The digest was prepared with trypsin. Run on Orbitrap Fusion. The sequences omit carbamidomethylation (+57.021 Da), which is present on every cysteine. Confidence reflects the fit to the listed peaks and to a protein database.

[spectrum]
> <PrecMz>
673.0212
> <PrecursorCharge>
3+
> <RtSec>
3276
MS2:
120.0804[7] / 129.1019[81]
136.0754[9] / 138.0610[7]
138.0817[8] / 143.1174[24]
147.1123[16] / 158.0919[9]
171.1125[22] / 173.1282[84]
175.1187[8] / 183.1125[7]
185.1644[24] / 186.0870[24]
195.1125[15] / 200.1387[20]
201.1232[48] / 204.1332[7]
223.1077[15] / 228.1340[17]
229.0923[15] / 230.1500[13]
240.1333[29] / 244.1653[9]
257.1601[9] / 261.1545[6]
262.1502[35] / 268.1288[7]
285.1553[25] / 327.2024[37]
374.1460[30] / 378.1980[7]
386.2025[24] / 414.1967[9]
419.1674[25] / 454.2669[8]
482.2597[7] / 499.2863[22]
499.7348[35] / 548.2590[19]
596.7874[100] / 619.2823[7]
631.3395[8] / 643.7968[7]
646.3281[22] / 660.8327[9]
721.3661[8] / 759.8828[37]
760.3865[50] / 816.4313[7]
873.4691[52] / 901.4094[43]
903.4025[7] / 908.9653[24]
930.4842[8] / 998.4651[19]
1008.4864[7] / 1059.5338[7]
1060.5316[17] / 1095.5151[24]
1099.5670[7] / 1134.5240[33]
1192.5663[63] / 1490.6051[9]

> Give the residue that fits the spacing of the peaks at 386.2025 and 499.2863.
The observed gap, 113.0838, agrees with the residue mass of leucine or isoleucine (L/I), 113.0841.

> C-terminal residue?
The residue is arginine (R).

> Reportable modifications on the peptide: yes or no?
No reportable modification.

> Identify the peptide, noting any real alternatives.
TVANLPTKPPPPGQAGNDSR (very high)

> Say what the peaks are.
- 143.1174: int VA-CO
- 158.0919: y1-NH3
- 171.1125: int VA
- 173.1282: a2
- 175.1187: y1
- 183.1125: b2-H2O
- 186.0870: int AN
- 195.1125: int PP
- 200.1387: int NL-CO
- 201.1232: b2
- 228.1340: int NL
- 230.1500: int TK
- 244.1653: a3
- 262.1502: y2
- 285.1553: int VAN
- 327.2024: int PTK
- 386.2025: b4
- 482.2597: b5-NH3
- 499.2863: b5
- 499.7348: y10²⁺
- 548.2590: y11²⁺
- 596.7874: y12²⁺
- 619.2823: y6
- 660.8327: y13²⁺
- 759.8828: y15²⁺
- 760.3865: y15²⁺+i
- 816.4313: y16²⁺
- 901.4094: y9
- 908.9653: y18²⁺
- 998.4651: y10
- 1095.5151: y11
- 1192.5663: y12

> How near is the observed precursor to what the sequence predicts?
The expected m/z is 673.0202, making the error +1.4 ppm.